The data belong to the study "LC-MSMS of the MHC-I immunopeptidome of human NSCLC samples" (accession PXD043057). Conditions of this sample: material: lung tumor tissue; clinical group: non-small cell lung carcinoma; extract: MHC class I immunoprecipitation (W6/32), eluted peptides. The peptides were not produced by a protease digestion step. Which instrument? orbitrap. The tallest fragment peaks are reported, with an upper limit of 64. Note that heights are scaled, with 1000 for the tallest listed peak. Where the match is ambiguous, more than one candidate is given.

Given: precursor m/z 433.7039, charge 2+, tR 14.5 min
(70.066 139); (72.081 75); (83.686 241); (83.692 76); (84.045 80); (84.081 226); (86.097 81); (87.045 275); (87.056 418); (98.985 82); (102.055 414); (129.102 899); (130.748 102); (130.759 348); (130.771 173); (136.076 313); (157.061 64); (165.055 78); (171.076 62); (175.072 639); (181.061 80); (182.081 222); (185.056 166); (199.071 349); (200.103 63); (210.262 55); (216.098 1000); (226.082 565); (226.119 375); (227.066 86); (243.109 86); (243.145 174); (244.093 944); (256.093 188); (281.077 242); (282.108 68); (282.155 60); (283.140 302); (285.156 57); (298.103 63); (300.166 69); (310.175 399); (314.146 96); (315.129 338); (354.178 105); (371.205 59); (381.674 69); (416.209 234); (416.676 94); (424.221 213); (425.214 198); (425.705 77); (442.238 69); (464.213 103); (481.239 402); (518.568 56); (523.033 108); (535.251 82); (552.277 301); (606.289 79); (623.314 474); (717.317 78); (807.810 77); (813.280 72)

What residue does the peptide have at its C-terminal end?
That is tyrosine (Y).

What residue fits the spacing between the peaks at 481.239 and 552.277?
The gap amounts to 71.038; the matching residue is alanine (A) at residue mass 71.037.

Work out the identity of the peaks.
immonium E-H2O 84.045; immonium K-NH3 84.081; a1 87.056; immonium E 102.055; immonium Y 136.076; y1 182.081; internal-AAG 200.103; a2 216.098; b2-H2O 226.082; b2-NH3 227.066; internal-AGN 243.109; internal-NK 243.145; b2 244.093; b3-NH3 298.103; internal-GNK 300.166; y2 310.175; internal-AAGN 314.146; b3 315.129; internal-AGNK 371.205; y3 424.221; y4-NH3 464.213; y4 481.239; y5-NH3 535.251; y5 552.277; y6-NH3 606.289; y6 623.314

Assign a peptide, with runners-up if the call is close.
NEAAGNKY
Estimated probability: 0.99

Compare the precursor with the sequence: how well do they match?
That is an error of +0.3 ppm, since the calculated m/z is 433.7038.